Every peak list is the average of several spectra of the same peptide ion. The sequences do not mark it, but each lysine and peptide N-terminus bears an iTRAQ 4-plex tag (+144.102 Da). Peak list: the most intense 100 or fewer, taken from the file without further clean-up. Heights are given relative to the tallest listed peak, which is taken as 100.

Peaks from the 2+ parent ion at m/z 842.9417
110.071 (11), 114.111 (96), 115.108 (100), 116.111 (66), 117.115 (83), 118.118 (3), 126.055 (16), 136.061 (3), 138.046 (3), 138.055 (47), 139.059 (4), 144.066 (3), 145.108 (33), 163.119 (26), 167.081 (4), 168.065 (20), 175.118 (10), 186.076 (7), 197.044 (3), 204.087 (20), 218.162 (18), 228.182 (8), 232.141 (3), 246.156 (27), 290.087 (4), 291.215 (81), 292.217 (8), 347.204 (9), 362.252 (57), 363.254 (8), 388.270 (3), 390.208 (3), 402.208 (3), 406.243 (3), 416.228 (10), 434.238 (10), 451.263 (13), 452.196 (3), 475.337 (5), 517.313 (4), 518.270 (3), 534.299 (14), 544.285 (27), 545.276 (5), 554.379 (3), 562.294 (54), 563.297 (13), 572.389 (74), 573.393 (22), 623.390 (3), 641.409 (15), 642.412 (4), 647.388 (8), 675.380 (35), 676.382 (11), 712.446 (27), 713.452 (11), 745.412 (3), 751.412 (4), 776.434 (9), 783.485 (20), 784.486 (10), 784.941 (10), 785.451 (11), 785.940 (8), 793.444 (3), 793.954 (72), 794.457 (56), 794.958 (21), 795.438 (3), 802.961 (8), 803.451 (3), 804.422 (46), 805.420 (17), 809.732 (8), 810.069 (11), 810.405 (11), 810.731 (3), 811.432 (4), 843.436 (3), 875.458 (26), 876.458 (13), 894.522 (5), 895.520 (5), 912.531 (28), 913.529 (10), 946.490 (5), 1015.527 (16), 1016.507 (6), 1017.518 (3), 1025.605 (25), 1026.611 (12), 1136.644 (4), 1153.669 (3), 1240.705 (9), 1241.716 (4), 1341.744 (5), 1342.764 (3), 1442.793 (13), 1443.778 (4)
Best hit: TTSQLEAAS(+79.97)PLAK 0.99
Modified residues: phosphorylation on S9 | Chemical formula: C64[13C]6H122N17[15N]2O26P | Share of listed intensity explained: 79% | Source protein: Paladin (Pald1, P70261) | Location: 339-351 | Residues whose order the peaks leave open: none
Fragment matches: reporter ion 114.11; reporter ion 115.11; reporter ion 116.11; reporter ion 117.12; reporter ion isotope 118.12; tag ion 145.11; a_1 218.16; b_1 246.16; y_1 291.22; y_1 isotope 292.22; b_2 347.20; y_2 362.25; y_2 isotope 363.25; a_3 406.24; b_3-H2O 416.23; b_3 434.24; y_3 475.34; a_4 534.30; b_4-H2O 544.29; y_4-H2O 554.38; b_4 562.29; b_4 isotope 563.30; y_4 572.39; y_4 isotope 573.39; y_5-H3PO4 641.41; y_5-H3PO4 isotope 642.41; a_5 647.39; b_5 675.38; b_5 isotope 676.38; y_6-H3PO4 712.45; y_6-H3PO4 isotope 713.45; a_6 776.43; y_7-H3PO4 783.49; y_7-H3PO4 isotope 784.49; parent-H3PO4 2+ 793.95; parent-H3PO4 2+ isotope 794.46; parent-H3PO4 2+ 2nd isotope 794.96; b_6 804.42; b_6 isotope 805.42; b_7 875.46; b_7 isotope 876.46; y_8-H3PO4 912.53; y_8-H3PO4 isotope 913.53; b_8 946.49; b_9-H3PO4 1015.53; y_9-H3PO4 1025.61; y_9-H3PO4 isotope 1026.61; y_10-H3PO4 1153.67; y_11-H3PO4 1240.71; y_11-H3PO4 isotope 1241.72; y_12-H3PO4 1341.74; y_12-H3PO4 isotope 1342.76

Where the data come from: organism=Mus musculus. Acquired with HCD fragmentation.